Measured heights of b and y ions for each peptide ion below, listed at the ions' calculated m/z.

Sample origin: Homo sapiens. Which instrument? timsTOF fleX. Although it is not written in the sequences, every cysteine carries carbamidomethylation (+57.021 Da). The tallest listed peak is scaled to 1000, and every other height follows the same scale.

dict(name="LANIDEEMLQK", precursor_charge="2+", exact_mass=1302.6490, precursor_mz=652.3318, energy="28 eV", mzs=np.array([275.171, 299.171, 388.255, 412.255, 519.296, 527.282, 648.339, 656.325, 777.381, 892.408, 916.408, 1005.492, 1119.535, 1157.551, 1190.572]), intensities=np.array([319, 1000, 343, 295, 349, 530, 139, 247, 560, 572, 247, 277, 506, 66, 114]), ann=["y2", "b3", "y3", "b4", "y4", "b5", "y5", "b6", "y6", "y7", "b8", "y8", "y9", "b10", "y10"])

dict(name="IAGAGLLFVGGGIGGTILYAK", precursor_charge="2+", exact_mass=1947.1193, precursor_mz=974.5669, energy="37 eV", mzs=np.array([370.208, 381.213, 483.293, 494.297, 596.377, 743.445, 765.451, 822.472, 842.513, 899.535, 935.556, 956.556, 992.578, 1013.578, 1049.599, 1106.620, 1126.662, 1205.689, 1352.757, 1465.841, 1567.921]), intensities=np.array([473, 201, 1000, 402, 299, 375, 429, 266, 364, 250, 217, 158, 315, 332, 120, 245, 315, 201, 255, 255, 109]), ann=["b5", "y3", "b6", "y4", "b7", "b8", "y7", "y8", "b9", "b10", "y9", "b11", "y10", "b12", "y11", "y12", "b13", "y13", "y14", "y15", "b18"])

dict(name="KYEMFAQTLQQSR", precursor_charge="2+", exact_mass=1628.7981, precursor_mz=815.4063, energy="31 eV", mzs=np.array([552.249, 732.400, 770.354, 898.413, 931.496, 1078.564, 1112.545, 1338.647]), intensities=np.array([603, 1000, 841, 603, 381, 413, 793, 540]), ann=["b4", "y6", "b6", "b7", "y8", "y9", "b9", "y11"])

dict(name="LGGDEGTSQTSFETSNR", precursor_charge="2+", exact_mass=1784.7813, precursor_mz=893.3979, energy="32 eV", mzs=np.array([477.242, 606.284, 753.353, 1156.523, 1257.571, 1443.635]), intensities=np.array([1000, 971, 147, 735, 706, 706]), ann=["y4", "y5", "y6", "y10", "y11", "y13"])

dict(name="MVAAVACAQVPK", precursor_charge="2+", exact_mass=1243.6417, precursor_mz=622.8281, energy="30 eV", mzs=np.array([244.166, 302.153, 373.190, 472.259, 702.360, 773.397, 872.466, 943.503, 1001.491, 1014.540]), intensities=np.array([475, 653, 317, 861, 752, 951, 1000, 564, 574, 703]), ann=["y2", "b3", "b4", "b5", "y6", "y7", "y8", "y9", "b10", "y10"])

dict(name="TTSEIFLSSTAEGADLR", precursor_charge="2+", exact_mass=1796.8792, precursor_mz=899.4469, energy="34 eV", mzs=np.array([403.230, 531.289, 532.261, 660.331, 679.330, 731.368, 919.448, 1006.480, 1267.605, 1379.717]), intensities=np.array([901, 383, 839, 889, 1000, 284, 864, 481, 247, 864]), ann=["y3", "y5", "b5", "y6", "b6", "y7", "y9", "y10", "b12", "y13"])

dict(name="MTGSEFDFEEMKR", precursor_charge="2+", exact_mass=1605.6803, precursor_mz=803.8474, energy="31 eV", mzs=np.array([434.254, 653.260, 768.287, 839.408, 915.355, 954.435, 1101.503, 1173.440, 1374.599, 1475.647]), intensities=np.array([1000, 934, 724, 118, 684, 645, 118, 934, 487, 316]), ann=["y3", "b6", "b7", "y6", "b8", "y7", "y8", "b10", "y11", "y12"])

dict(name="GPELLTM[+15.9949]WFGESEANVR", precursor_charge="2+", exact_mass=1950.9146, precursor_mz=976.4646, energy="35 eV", mzs=np.array([397.208, 459.267, 510.292, 611.340, 675.342, 861.406, 1091.523, 1442.637, 1668.805]), intensities=np.array([1000, 683, 732, 695, 281, 402, 720, 671, 537]), ann=["b4", "y4", "b5", "b6", "y6", "y8", "b9", "y12", "y14"])